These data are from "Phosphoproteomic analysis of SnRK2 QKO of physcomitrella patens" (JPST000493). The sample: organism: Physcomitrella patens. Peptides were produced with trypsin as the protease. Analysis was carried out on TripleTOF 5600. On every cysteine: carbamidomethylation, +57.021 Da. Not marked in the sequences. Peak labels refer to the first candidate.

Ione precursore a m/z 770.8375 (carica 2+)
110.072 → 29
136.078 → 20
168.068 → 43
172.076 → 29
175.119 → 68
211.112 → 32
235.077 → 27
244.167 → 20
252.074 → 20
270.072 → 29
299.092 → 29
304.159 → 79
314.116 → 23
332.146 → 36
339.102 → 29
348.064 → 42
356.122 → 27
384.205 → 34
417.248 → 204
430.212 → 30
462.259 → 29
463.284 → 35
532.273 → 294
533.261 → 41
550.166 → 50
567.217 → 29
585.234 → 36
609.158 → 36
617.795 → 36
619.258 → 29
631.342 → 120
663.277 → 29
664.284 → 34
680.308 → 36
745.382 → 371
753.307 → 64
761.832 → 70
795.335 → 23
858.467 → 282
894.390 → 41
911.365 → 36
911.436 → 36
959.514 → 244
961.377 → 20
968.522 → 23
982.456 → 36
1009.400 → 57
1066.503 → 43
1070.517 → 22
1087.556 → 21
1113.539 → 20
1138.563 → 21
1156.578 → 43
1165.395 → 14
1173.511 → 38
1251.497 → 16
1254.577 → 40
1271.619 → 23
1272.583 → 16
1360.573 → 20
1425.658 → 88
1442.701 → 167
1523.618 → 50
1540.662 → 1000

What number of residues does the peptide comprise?
13 amino acid residues.

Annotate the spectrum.
y1+ +R at 175.119 | y2+ +E at 304.159 | y3+ +L at 417.248 | y4+ +D at 532.273 | y5+ +V at 631.342 | y6+ +N at 745.382 | y7+ +L at 858.467 | y8+ +T at 959.514 | y10+ +S(ph)Q at 1254.577 | b9+ at 1009.400 | y11-H3PO4+ at 1271.619 | b3-NH3+ at 270.072 | b4-H3PO4+ at 356.122 | b6-H3PO4+ at 585.234 | prec-H2O++ at 761.832 | prec+ at 1540.662

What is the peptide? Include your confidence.
GNDS(ph)QTLNVDLER
Match confidence: 0.99

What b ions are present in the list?
b9.

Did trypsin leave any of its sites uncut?
The peptide contains none.

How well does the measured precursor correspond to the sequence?
Calc. m/z 770.8356, error +2.5 ppm.

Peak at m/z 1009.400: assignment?
That's b9+ at m/z 1009.400, in other words the first 9 residues (GNDSQTLNV), charge 1+.